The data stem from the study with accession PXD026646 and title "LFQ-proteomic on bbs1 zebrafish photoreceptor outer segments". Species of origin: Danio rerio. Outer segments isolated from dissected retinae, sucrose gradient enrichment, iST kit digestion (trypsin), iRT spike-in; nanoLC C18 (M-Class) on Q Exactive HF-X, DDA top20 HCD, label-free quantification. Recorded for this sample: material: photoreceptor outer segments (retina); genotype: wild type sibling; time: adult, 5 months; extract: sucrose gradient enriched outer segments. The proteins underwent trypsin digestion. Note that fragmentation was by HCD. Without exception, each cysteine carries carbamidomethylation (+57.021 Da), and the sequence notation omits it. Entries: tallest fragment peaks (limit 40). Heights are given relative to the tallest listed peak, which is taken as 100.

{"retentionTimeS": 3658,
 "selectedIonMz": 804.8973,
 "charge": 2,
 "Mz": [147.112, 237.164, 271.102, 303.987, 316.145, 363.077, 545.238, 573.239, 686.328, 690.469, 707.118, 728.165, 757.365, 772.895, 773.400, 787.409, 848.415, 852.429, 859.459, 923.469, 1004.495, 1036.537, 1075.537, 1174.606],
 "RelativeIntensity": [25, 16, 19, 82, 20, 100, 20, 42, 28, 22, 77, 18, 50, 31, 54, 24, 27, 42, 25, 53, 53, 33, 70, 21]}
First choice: NSSFHIAPM[Oxidation]TFNVK (probable)
Modified residues: oxidation on M9; Calculated mass: 1607.7766 Da; Mass error: +2.1 ppm; Share of listed intensity explained: 40%; Backbone bonds with an ion: 4 of 13; Species: Danio rerio; Precursor neutral mass: 1607.780 Da; Residues the ladder does not order: N1-H5, P8-V13
Fragment assignments: 147.112 -> y1; 271.102 -> b3-H2O; 573.239 -> b5; 686.328 -> b6; 757.365 -> b7; 772.895 -> precursor-CH4SO++; 773.400 -> precursor-CH4SO++ M+1; 852.429 -> y7; 923.469 -> y8; 1036.537 -> y9
Another precursor seems to contribute: FASEVAGVEDLGTTGR (2+, m/z 804.89): 848.415 -> y8; 1004.495 -> y10; 1075.537 -> y11; 1174.606 -> y12